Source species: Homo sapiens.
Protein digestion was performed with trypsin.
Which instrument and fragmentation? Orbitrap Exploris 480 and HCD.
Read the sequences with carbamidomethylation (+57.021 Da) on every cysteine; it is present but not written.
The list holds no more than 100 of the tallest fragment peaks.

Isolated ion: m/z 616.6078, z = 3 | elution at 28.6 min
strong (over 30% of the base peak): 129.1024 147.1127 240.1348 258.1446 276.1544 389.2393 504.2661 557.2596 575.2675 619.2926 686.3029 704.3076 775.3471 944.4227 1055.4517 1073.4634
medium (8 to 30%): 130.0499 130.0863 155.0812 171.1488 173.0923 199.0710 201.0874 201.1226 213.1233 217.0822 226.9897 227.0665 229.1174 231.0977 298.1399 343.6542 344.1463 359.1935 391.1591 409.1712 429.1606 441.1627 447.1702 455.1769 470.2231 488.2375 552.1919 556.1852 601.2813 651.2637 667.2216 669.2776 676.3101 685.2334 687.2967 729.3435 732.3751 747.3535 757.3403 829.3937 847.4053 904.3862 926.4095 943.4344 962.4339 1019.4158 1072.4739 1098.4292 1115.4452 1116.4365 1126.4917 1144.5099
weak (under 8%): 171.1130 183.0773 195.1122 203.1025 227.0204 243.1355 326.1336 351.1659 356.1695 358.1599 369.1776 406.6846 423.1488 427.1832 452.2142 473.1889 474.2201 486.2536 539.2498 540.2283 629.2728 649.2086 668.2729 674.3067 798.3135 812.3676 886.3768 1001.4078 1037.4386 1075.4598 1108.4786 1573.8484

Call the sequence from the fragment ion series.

The precursor at m/z 616.6078 with charge 3+ has a neutral mass of 1846.802 Da.

The y ladder begins at 19.018 (water plus a proton) and is read from the C-terminus:
y1 147.1127: +128.0949 = K
y2 276.1544: +129.0417 = E
y3 389.2393: +113.0849 = L/I
y4 504.2661: +115.0268 = D
y5 619.2926: +115.0265 = D
y6 732.3751: +113.0825 = L/I
y7 829.3937: +97.0186 = N(-17.03)
y8 944.4227: +115.0290 = D
y9 1073.4634: +129.0407 = E
y10 1144.5099: +71.0465 = A
Taking the last y ion from MH+ leaves 703.30 = residues left unassigned

b-ion series, N-terminus onward, starting at 1.007 (a proton):
b2 258.1446: +257.1373 = perhaps E + K, or R + T (order unknown)
b3 359.1935: +101.0489 = T
b4 488.2375: +129.0440 = E
b5 575.2675: +87.0300 = S
b6 704.3076: +129.0401 = E
b7 775.3471: +71.0395 = A
b8 904.3862: +129.0391 = E
b9 1019.4158: +115.0296 = D
b10 1116.4365: +97.0207 = N(-17.03)

The steps fix [257.1373 Da]TESEAEDN[Ammonia-loss]LDDLEK, where a mass stands for residues that they leave open. L = Leu or Ile.

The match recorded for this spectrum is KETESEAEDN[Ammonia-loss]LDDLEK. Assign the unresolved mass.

257.1373 Da is KE, whose residues add up to 257.138.
The whole peptide comes to 1846.796 Da, against 1846.802 measured.

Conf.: 90%
Matched peaks:
  129.1024 y1-H2O
  130.0863 y1-NH3
  147.1127 y1
  173.0923 internal EA-CO
  183.0773 internal EA-H2O
  199.0710 internal ES-H2O
  201.0874 internal EA
  201.1226 internal LD-CO
  203.1025 internal ET-CO
  217.0822 internal ES
  229.1174 internal LD
  231.0977 internal ET
  240.1348 b2-H2O
  243.1355 internal LE
  258.1446 b2
  276.1544 y2
  326.1336 internal DN[Ammonia-loss]L
  343.6542 b6-H2O++
  344.1463 b6-NH3++
  358.1599 internal DLE
  359.1935 b3
  389.2393 y3
  406.6846 y7-NH3++
  441.1627 internal DN[Ammonia-loss]LD
  447.1702 internal ETES
  455.1769 internal EDN[Ammonia-loss]L
  470.2231 b4-H2O
  473.1889 internal DDLE
  486.2536 y4-H2O
  488.2375 b4
  504.2661 y4
  557.2596 b5-H2O
  575.2675 b5
  601.2813 y5-H2O
  619.2926 y5
  676.3101 a6
  686.3029 b6-H2O
  704.3076 b6
  732.3751 y6
  747.3535 a7
  757.3403 b7-H2O
  775.3471 b7
  812.3676 y7-NH3
  829.3937 y7
  886.3768 b8-H2O
  904.3862 b8
  926.4095 y8-H2O
  944.4227 y8
  1001.4078 b9-H2O
  1019.4158 b9
  1055.4517 y9-H2O
  1073.4634 y9
  1098.4292 b10-H2O
  1116.4365 b10
  1126.4917 y10-H2O
  1144.5099 y10